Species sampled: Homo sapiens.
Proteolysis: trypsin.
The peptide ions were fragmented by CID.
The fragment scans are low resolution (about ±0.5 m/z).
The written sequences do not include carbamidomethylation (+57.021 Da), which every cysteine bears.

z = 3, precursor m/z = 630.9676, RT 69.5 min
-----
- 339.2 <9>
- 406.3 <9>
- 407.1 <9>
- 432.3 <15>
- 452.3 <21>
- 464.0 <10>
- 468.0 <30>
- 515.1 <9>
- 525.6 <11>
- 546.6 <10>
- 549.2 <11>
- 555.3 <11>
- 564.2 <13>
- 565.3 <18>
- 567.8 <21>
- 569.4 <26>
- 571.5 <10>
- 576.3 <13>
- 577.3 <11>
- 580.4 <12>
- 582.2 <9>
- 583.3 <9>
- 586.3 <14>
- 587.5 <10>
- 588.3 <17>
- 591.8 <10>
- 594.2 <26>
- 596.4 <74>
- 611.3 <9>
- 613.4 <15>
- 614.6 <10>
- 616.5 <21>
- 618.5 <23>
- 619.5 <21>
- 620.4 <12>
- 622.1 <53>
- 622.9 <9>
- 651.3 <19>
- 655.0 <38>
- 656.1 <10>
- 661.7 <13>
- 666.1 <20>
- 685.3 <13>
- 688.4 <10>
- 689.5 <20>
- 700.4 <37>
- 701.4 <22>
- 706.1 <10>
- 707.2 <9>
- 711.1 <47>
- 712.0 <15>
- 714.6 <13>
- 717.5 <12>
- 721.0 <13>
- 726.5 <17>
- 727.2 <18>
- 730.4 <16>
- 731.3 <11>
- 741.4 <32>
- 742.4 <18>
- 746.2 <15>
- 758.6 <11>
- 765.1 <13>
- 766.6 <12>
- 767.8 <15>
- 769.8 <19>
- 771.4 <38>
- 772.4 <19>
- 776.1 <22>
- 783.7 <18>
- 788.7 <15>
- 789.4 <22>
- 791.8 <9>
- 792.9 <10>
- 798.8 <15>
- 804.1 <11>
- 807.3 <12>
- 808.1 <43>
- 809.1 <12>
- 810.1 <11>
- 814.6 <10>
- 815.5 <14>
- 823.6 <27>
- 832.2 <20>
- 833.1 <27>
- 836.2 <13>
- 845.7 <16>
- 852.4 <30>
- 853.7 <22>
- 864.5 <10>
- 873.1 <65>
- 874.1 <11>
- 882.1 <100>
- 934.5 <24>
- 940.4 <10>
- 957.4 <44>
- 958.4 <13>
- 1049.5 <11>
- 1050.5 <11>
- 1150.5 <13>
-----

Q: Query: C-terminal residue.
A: Lysine, K.

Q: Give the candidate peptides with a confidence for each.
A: KGSGYTFTDYAMHWVK - 99%

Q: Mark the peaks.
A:
y3 +WVK 432.3
y4 +H 569.4
y5 +M 700.4
y6 +A 771.4
y7 +Y 934.5
y7++ 468.0
y8 +D 1049.5
y9 +T 1150.5
y15++ 882.1
b6 594.2
b7 +F 741.4
b9 +TD 957.4
b11++ +YA 596.4
b13++ +MH 730.4
b14++ +W 823.6
b15++ +V 873.1
y5 M+1 701.4
b7 M+1 742.4
y6 M+1 772.4
b9 M+1 958.4

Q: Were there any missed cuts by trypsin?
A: 1 found, after K1.

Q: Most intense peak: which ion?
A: m/z 882.1 is labelled y15++, which refers to the last 15 residues (GSGYTFTDYAMHWVK), charge 2+.

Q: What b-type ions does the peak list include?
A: b6, b7, b9, b11, b13, b14 and b15.

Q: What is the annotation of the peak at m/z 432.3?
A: mz=432.3; ion=y3; description=the last 3 residues (WVK), charge 1+